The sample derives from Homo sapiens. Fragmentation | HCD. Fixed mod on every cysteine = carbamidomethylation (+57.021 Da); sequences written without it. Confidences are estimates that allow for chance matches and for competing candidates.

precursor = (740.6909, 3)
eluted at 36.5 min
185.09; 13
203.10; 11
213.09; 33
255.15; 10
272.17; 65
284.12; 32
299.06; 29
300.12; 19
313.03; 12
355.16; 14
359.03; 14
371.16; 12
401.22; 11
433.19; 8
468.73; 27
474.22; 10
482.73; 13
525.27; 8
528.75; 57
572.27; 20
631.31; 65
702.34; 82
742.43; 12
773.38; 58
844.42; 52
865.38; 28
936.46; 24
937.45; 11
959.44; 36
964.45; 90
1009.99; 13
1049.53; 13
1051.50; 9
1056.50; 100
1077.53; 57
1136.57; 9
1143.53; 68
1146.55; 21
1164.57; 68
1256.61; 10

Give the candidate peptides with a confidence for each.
{"TTNYRDNVISPDAAATEEPR": "99%"}

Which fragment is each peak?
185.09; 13 [b2-H2O]
203.10; 11 [b2]
213.09; 33 [int(PD)]
255.15; 10 [y2-NH3]
272.17; 65 [y2]
284.12; 32 [int(PDA)]
299.06; 29 [n/a]
300.12; 19 [b3-NH3]
313.03; 12 [n/a]
355.16; 14 [int(PDAA)]
359.03; 14 [n/a]
371.16; 12 [int(SPDA)]
401.22; 11 [y3]
433.19; 8 [b7^2]
468.73; 27 [n/a]
474.22; 10 [b8-NH3^2]
482.73; 13 [b8^2]
525.27; 8 [n/a]
528.75; 57 [y10^2]
572.27; 20 [y11^2]
631.31; 65 [y5]
702.34; 82 [y6]
742.43; 12 [n/a]
773.38; 58 [y7]
844.42; 52 [y8]
865.38; 28 [b7]
936.46; 24 [a8]
937.45; 11 [n/a]
959.44; 36 [y9]
964.45; 90 [b8]
1009.99; 13 [n/a]
1049.53; 13 [n/a]
1051.50; 9 [y19-NH3^2]
1056.50; 100 [y10]
1077.53; 57 [b9]
1136.57; 9 [a10]
1143.53; 68 [y11]
1146.55; 21 [b10-H2O]
1164.57; 68 [b10]
1256.61; 10 [y12]